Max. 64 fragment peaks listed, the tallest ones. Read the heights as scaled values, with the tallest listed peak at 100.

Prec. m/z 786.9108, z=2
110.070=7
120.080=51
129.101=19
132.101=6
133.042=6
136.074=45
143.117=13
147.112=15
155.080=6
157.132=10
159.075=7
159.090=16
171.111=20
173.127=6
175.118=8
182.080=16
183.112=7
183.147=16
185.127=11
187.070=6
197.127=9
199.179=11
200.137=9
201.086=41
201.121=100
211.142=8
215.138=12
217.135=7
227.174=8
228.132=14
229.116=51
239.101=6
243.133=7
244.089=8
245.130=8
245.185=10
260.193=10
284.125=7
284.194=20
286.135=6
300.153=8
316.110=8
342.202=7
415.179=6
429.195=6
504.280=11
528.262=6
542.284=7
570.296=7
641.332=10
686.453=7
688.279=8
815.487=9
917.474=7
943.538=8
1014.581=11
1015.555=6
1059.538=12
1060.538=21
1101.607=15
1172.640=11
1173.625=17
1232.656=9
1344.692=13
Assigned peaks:
y1 +K: 147.112
y2 +L: 260.193
y7: 815.487
y8 +Q: 943.538
y9 +A: 1014.581
y10 +S: 1101.607
y11 +A: 1172.640
y13 +GD: 1344.692
b2 +DI: 229.116
b3 +G: 286.135
y1-H2O: 129.101
a2: 201.121
GDA internal: 244.089
Best match: DIGDASAQELAEILK (0.99)
Mods: none | Theoretical neutral mass: 1571.8043 Da | Error: +1.8 ppm | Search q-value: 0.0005 | Peptide ends: one end was not made by the enzyme | Residues whose order the peaks leave open: D1-I2, E9-I13

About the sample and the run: Sample details: organism: human gut metagenome; material: feces (ex vivo cultured gut microbiota). Proteins were proteolysed with trypsin. Instrument = Orbitrap Exploris 480; fragmentation = HCD.